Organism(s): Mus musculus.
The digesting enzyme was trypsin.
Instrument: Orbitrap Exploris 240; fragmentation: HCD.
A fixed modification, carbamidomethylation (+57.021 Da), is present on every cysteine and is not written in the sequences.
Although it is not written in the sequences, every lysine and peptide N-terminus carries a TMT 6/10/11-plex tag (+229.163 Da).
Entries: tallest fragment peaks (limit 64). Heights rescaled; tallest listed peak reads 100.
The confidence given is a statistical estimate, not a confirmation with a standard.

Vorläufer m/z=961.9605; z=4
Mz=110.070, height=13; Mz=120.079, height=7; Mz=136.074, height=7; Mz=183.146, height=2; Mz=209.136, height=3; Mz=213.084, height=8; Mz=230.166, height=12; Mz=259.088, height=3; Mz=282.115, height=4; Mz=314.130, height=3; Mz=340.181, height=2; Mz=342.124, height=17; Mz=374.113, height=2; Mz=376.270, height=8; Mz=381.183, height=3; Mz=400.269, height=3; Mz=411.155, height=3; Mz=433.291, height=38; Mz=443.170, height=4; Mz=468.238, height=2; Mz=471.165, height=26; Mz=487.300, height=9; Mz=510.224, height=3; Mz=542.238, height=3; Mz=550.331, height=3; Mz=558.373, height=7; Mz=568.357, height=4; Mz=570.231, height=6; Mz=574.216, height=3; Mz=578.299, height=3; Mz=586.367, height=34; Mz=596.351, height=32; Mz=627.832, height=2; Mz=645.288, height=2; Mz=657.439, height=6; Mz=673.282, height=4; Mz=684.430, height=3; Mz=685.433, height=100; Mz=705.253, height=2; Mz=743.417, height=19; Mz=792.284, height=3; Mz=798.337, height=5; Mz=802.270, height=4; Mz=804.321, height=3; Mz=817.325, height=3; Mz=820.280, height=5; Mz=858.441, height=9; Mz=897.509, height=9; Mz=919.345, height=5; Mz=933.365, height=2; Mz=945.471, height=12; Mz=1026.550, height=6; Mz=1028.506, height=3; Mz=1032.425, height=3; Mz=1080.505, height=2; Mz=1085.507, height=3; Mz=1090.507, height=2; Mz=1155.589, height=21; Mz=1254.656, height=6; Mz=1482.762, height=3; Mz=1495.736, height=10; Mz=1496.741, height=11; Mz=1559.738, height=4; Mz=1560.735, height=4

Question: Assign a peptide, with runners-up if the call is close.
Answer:
1. GLSVVPDEEVIDMYEGSHVPLEQM(+15.99)SDFYGK - 0.95
2. GLSVVPDEEVIDM(+15.99)YEGSHVPLEQMSDFYGK - 0.05

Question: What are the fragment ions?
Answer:
376.270  y1
433.291  y2
596.351  y3
743.417  y4
858.441  y5
945.471  y6
1559.738  y11
400.269  b2
487.300  b3
586.367  b4
685.433  b5
897.509  b7
1026.550  b8
1155.589  b9
1254.656  b10
1482.762  b12
1028.506  y7-CH4SO
1495.736  y11-CH4SO
568.357  b4-H2O
558.373  a4
657.439  a5
213.084  int(PD)
259.088  int(EE)
282.115  int(GSH)
340.181  int(PLE)
342.124  int(PDE)
374.113  int(DEE)
381.183  int(GSHV)
411.155  int(EGSH)
468.238  int(PLEQ)
471.165  int(PDEE)
570.231  int(PDEEV)
110.070  immonium H
120.079  immonium F
136.074  immonium Y
230.166  tag ion
1496.741  y11-CH4SO M+1
1560.735  y11 M+1